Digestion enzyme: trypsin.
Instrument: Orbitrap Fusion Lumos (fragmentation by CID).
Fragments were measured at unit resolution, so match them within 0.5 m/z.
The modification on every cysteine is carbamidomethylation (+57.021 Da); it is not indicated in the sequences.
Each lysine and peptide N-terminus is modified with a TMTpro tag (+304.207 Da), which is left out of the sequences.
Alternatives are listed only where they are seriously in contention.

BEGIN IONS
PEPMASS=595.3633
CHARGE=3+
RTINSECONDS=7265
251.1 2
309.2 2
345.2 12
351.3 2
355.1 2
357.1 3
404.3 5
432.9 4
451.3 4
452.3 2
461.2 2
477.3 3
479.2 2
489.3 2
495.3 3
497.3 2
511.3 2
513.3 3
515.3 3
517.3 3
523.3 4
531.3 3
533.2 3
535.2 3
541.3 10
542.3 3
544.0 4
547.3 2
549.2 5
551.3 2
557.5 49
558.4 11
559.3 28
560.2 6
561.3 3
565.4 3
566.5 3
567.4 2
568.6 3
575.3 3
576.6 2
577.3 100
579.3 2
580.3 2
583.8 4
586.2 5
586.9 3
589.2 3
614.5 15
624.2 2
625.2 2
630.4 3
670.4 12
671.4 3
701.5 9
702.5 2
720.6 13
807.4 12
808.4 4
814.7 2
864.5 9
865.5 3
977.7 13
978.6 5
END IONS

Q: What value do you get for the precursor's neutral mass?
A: 1783.068 Da = 3 × (m/z − 1.00728).

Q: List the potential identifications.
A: VILAYLHLPDLGR
ID confidence: very high
Competing matches: n/a

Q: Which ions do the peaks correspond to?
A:
345.2 y3 +LGR
670.4 y6 +LPD
807.4 y7 +H
517.3 b2 +VI
630.4 b3 +L
701.5 b4 +A
864.5 b5 +Y
977.7 b6 +L
614.5 b8 2+ +HL
720.6 b10 2+ +PD
557.5 b7 2+ or y5
671.4 y6 M+1
702.5 b4 M+1
808.4 y7 M+1
865.5 b5 M+1
978.6 b6 M+1

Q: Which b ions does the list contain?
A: b2, b3, b4, b5, b6, b8 and b10.

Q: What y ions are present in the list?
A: y3, y6 and y7.